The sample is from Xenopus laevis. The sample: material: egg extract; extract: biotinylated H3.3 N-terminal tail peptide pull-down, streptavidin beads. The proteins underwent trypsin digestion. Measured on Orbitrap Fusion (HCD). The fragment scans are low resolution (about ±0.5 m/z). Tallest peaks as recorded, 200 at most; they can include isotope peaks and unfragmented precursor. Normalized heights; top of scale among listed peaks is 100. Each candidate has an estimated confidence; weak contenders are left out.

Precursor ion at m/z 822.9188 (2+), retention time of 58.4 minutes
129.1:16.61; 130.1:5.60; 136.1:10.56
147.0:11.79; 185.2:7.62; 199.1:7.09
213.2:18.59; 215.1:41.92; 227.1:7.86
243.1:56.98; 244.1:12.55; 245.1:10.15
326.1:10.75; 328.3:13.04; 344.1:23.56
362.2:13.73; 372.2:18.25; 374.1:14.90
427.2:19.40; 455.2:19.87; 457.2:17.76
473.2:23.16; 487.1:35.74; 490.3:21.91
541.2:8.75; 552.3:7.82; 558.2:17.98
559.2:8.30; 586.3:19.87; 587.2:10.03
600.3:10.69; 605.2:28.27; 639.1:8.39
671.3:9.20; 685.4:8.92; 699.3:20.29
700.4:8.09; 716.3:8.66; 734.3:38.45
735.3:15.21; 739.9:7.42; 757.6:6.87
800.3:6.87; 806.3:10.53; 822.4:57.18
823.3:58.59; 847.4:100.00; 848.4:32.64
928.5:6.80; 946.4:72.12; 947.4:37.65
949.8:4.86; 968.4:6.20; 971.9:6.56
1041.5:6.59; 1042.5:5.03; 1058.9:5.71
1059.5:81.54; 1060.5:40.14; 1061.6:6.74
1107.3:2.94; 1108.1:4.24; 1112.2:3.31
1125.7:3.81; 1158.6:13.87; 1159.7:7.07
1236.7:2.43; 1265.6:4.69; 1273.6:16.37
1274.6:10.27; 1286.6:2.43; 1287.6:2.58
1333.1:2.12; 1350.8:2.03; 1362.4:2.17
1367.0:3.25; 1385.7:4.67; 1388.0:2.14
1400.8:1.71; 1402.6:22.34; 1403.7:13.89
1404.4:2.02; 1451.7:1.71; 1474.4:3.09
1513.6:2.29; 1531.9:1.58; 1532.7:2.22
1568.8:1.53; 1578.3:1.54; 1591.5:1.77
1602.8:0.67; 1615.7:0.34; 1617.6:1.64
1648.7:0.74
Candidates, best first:
- LEEDVLVLEDQNTK (prob. 99%)
Modifications: none
Monoisotopic mass: 1643.8254 Da
Precursor mass error: -1.4 ppm
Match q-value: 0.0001
Order taken from the database: L1-E2, N12-T13
Fragment matches:
147.0,y1
362.2,y3
490.3,y4
605.2,y5
734.3,y6
847.4,y7
946.4,y8
1059.5,y9
1158.6,y10
1273.6,y11
1402.6,y12
243.1,b2
372.2,b3
487.1,b4
586.3,b5
699.3,b6
129.1,y1-H2O
473.2,y4-NH3
716.3,y6-H2O
928.5,y8-H2O
1041.5,y9-H2O
1385.7,y12-NH3
1265.6,b11-H2O
215.1,a2
558.2,a5
671.3,a6
344.1,a3 or y3-H2O
700.4,b6 isotope
735.3,y6 isotope
848.4,y7 isotope
947.4,y8 isotope
1060.5,y9 isotope
1159.7,y10 isotope
1274.6,y11 isotope
1403.7,y12 isotope